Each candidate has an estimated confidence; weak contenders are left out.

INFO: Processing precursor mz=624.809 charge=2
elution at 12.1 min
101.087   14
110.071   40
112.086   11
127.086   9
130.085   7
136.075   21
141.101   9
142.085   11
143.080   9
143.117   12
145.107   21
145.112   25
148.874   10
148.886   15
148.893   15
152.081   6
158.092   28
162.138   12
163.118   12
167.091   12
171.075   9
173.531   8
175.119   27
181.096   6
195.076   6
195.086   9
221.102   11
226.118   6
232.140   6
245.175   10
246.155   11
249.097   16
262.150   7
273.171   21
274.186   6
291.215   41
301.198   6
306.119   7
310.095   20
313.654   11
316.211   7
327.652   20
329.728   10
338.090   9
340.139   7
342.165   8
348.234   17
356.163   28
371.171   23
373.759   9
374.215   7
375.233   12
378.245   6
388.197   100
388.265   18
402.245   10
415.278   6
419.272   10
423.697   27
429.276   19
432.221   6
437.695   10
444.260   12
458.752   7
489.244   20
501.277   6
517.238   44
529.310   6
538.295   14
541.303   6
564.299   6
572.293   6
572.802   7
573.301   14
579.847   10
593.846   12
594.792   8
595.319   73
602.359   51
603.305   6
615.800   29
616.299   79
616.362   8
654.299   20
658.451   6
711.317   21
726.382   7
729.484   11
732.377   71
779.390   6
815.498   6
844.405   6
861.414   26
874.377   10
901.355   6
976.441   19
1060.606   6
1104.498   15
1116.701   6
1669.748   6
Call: (itraq4)-QDEHGYISR
P(correct): 99%
Mods: an iTRAQ 4-plex tag on the N-terminus
Theoretical neutral mass: 1247.6016 Da
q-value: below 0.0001
From protein: Heat shock protein beta-1 (HSPB1, P04792)
Protein positions: 128-136
Residues the ladder does not order: none
Assigned peaks:
175.119 → y1
262.150 → y2
375.233 → y3
538.295 → y4
595.319 → y5
732.377 → y6
861.414 → y7
976.441 → y8
273.171 → b1
388.197 → b2
517.238 → b3
654.299 → b4
327.652 → b4²⁺
711.317 → b5
356.163 → b5²⁺
874.377 → b6
437.695 → b6²⁺
158.092 → y1-NH3
844.405 → y7-NH3
371.171 → b2-NH3
245.175 → a1
489.244 → a3
615.800 → parent-H2O²⁺
616.299 → parent-NH3²⁺
167.091 → internal HG-CO
195.086 → internal HG
110.071 → imm H
112.086 → imm R-NH3
136.075 → imm Y

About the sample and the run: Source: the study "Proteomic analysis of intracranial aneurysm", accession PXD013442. The origin of the sample is Homo sapiens. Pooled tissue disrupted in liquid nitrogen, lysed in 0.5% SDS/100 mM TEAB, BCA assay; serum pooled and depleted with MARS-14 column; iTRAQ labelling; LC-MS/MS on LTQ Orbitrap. The sample: material: brain vessel tissue; groups in itraq mix: control and three intracranial aneurysm subgroups (pooled). Digestion protease: trypsin. Acquisition details: instrument LTQ Orbitrap, fragmentation HCD.